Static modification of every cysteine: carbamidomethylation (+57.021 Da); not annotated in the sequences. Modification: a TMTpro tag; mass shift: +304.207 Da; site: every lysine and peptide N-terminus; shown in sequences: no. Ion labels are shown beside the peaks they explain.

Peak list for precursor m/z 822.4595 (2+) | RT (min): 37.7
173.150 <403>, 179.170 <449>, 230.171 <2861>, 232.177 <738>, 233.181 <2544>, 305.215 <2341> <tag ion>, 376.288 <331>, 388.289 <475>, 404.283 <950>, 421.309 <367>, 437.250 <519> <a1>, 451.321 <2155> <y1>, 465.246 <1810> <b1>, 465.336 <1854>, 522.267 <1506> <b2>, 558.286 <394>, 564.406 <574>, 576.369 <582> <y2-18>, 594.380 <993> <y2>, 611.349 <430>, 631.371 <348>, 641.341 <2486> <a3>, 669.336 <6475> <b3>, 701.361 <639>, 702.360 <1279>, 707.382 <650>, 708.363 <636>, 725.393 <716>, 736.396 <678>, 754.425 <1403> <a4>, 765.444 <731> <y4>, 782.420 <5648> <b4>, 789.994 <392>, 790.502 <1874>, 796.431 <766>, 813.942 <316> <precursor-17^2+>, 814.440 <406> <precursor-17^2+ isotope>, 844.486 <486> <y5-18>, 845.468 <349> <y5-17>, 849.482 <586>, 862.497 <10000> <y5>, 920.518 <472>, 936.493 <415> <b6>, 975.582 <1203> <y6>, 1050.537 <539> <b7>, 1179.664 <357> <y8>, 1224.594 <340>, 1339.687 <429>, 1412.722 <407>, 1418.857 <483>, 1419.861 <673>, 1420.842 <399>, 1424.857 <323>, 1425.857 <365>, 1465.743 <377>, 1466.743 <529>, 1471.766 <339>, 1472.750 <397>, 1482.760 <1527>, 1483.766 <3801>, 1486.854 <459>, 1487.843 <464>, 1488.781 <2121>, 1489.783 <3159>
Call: CGFLPGNE[+14.0157]K
Match confidence: high, 90%
Alternative assignments: none
Mods: methylation on E8
Chemical formula: C61[13C]14H120N14[15N]4O20S
Monoisotopic mass: 1642.8998 Da
Intensity explained: 52%
Backbone bonds with an ion: 8 of 8
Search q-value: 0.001
Protein match: Proteasome activator complex subunit 2 (PSME2, Q9UL46)
Taxon: Homo sapiens
Stretches of unproven order: none

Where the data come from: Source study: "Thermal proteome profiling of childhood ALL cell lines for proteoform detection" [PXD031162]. The analysed material came from Homo sapiens. The digesting enzyme was trypsin. Fragmentation: HCD; instrument: Q Exactive HF.